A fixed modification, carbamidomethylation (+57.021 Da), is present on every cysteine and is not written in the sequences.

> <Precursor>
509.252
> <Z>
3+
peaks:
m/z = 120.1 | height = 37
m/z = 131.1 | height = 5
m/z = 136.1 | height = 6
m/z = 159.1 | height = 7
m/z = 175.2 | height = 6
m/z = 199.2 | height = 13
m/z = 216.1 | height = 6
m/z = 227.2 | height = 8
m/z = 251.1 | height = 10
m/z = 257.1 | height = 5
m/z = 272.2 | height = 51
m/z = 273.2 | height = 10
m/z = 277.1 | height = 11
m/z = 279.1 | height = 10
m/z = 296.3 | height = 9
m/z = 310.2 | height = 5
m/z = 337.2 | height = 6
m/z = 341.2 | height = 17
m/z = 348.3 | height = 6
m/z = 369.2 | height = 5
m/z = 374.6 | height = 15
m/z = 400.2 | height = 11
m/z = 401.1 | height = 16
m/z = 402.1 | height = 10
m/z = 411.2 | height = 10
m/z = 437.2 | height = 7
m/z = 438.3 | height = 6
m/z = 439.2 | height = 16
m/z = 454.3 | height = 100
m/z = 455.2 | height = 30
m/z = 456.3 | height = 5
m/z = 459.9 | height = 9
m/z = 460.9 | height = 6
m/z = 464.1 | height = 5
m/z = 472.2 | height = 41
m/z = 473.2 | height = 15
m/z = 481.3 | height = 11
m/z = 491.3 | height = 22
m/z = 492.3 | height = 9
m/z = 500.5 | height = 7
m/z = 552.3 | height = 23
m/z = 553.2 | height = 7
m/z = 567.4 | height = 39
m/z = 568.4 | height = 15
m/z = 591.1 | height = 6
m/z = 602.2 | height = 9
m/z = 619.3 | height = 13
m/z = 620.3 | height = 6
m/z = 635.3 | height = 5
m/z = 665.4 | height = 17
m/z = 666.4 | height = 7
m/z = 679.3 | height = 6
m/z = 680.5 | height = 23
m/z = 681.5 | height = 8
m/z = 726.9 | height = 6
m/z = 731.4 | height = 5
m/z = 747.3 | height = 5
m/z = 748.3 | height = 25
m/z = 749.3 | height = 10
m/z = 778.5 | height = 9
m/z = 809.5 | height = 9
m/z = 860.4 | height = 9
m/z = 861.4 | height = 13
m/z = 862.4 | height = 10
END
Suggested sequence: M(+15.99)ESDRLIIS(+79.97)LPR
Estimated confidence: 0.98
Mods: oxidation on M1 and phosphorylation on S9; Calculated mass: 1524.7371 Da; Share of listed intensity explained: 52%; Protein: BTB/POZ domain-containing protein 8 (BTBD8, Q5XKL5); Protein positions: 384-395; Order taken from the database: M1-E2, S3-R5, S9-L10
Fragment ions:
- 120.1: a1
- 175.2: y1
- 272.2: y2
- 277.1: b2
- 374.6: b6^2
- 454.3: y4-H3PO4
- 455.2: y4-H3PO4 iso1
- 552.3: y4
- 553.2: y4 iso1
- 567.4: y5-H3PO4
- 568.4: y5-H3PO4 iso1
- 635.3: b5
- 665.4: y5
- 666.4: y5 iso1
- 680.5: y6-H3PO4
- 681.5: y6-H3PO4 iso1
- 748.3: b6
- 749.3: b6 iso1
- 778.5: y6
- 861.4: b7

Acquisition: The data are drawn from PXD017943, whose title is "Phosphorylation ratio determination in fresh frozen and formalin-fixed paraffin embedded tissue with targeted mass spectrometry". Sample organism: Homo sapiens. Experimental condition: material: formalin-fixed paraffin-embedded brain tissue; clinical group: normal brain. The experiment used Orbitrap Fusion Lumos as its mass spectrometer. Fragment masses are of low resolution, good to about 0.5 m/z.